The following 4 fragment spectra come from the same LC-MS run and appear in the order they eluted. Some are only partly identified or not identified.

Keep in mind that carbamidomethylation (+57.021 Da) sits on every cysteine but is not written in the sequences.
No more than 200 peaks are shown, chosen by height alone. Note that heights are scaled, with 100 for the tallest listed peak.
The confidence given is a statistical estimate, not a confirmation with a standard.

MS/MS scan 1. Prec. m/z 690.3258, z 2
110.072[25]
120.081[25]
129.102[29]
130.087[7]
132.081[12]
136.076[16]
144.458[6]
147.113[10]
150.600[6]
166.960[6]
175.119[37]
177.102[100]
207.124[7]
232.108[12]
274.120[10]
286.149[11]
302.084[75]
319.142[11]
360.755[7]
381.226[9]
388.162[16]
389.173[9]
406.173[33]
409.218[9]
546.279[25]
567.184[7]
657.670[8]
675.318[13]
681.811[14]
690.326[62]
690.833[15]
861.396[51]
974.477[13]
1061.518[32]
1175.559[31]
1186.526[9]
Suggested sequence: unassigned
Neutral mass: 1378.637 Da

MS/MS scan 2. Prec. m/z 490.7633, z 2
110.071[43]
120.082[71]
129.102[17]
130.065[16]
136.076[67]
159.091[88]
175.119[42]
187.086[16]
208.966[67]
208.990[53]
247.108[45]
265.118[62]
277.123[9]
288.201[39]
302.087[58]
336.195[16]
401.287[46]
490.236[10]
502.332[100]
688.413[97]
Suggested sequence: EYWTLLR [95%]
Calculated mass: 979.5127 Da; Explained intensity: 58%; Protein match: La protein 1 (LA1, Q93ZV7); Position in protein: 385-391; Neutral mass: 979.512 Da
Explained peaks: 175.119 [y1], 288.201 [y2], 401.287 [y3], 502.332 [y4], 688.413 [y5], 336.195 [y5-NH3²⁺], 265.118 [a2], 136.076 [immonium Y], 159.091 [immonium W]

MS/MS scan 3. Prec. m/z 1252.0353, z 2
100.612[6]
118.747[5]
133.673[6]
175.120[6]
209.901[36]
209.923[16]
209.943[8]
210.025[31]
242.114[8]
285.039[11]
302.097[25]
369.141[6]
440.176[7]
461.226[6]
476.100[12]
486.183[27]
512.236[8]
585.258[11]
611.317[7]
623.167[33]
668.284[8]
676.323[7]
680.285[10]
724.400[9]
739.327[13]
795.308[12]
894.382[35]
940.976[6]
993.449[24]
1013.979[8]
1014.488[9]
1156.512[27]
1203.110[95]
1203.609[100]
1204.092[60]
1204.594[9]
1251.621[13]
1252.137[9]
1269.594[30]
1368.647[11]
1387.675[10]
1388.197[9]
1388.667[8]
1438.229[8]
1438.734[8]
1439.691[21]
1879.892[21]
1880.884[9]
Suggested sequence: no reliable match
Neutral mass: 2502.056 Da

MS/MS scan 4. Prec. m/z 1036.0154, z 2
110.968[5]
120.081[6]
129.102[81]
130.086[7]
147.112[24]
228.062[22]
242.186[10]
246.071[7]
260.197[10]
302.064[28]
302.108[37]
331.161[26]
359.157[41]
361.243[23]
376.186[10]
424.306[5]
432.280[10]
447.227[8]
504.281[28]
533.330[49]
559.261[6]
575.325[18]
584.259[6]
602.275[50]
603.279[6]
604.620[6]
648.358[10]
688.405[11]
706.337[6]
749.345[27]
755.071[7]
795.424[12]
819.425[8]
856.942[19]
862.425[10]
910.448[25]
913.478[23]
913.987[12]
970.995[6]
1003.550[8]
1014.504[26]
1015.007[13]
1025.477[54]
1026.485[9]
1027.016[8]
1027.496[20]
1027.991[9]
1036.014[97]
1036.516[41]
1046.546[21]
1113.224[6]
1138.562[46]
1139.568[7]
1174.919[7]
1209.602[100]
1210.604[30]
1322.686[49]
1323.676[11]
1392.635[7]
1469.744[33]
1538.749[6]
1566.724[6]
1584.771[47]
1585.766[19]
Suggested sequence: unidentified
Neutral mass: 2070.016 Da

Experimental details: Sample organism: Arabidopsis thaliana. Sample conditions: strain: Columbia-0; genotype: wild type. Proteins were subjected to digestion with trypsin. Measured on Q Exactive HF (HCD).